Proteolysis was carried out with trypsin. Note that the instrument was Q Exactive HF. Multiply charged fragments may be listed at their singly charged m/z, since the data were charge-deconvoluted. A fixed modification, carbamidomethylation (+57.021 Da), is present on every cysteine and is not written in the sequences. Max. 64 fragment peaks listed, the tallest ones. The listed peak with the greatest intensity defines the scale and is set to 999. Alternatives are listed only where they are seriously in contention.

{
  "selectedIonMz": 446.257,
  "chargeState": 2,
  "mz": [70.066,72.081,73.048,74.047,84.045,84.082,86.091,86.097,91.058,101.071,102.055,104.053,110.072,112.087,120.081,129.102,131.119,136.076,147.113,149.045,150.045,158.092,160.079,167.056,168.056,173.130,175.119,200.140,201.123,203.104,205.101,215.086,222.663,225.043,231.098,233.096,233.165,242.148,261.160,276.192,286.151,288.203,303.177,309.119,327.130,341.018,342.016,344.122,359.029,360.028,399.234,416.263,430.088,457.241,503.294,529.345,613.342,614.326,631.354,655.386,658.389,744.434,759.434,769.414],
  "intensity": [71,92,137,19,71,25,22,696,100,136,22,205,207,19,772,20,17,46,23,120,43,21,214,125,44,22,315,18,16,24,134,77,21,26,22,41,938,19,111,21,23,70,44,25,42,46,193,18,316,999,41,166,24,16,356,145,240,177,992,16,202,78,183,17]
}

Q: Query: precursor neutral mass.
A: It comes to 890.499 Da, via (m/z − 1.00728) × 2.

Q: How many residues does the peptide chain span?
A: 7 amino acid residues.

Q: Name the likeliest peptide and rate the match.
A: FIQSQLR (almost certain)

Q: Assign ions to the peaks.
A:
631.354 y5
233.165 a2
120.081 immonium F
86.097 immonium L/I
503.294 y4
175.119 y1
613.342 y5-H2O
614.326 y5-NH3
416.263 y3
101.071 immonium Q
261.160 b2
744.434 y6
84.045 immonium Q-NH3
288.203 y2
399.234 y3-NH3
158.092 y1-NH3
112.087 immonium R-NH3
457.241 internal IQSQ

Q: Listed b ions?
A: b2.

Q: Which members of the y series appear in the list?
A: y1, y2, y3, y4, y5 and y6.

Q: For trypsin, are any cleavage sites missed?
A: None present.

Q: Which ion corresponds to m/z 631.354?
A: m/z 631.354, ion y5, the last 5 residues (QSQLR), charge 1+.